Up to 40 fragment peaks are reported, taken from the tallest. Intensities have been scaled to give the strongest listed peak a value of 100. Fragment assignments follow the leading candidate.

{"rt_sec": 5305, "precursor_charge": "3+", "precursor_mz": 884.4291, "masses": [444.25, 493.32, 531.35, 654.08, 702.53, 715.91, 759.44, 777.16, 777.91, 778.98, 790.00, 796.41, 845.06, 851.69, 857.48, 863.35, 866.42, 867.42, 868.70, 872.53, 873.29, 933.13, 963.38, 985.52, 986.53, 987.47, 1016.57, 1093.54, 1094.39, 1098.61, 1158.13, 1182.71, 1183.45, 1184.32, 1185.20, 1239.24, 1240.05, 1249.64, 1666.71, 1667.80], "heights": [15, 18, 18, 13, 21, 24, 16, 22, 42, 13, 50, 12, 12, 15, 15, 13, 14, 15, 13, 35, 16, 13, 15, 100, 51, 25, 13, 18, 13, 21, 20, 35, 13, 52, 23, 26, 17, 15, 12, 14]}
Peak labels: y4 444.25, y9²⁺ 493.32, y5 531.35, y13²⁺ 715.91, y7 759.44, b14²⁺ 777.16, y15²⁺ 845.06, b9 963.38, y9 985.52, y9 M+1 986.53, y10 1098.61, b22²⁺ 1182.71, b23²⁺ 1239.24, b15 1666.71, b15 M+1 1667.80
Top candidate: Q[Deamidated]LFALSC[Carbamidomethyl]AAEEQGM[Oxidation]LPEDLSGVIR
Est. probability: 80%

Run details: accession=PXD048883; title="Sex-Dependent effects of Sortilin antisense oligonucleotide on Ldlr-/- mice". In terms of species, the sample is from Mus musculus. The study tests whether silencing sortilin with an antisense oligonucleotide reduces atherosclerosis and vascular calcification, and whether the effect depends on sex. Male and female Ldlr-deficient mice on a high-fat diet received a control antisense oligonucleotide or the sortilin one for 15 weeks (n=5 per group). Aortic arches were analysed by label-free proteomics. Experimental condition: material: aortic arch; genotype: Ldlr knockout; medium: high-fat diet; time: 15 weeks of treatment; treatment: control antisense oligonucleotide (ASO-CT). The proteins underwent trypsin digestion. Instrument: Orbitrap Fusion Lumos, CID. Fragment masses are of low resolution, good to about 0.5 m/z.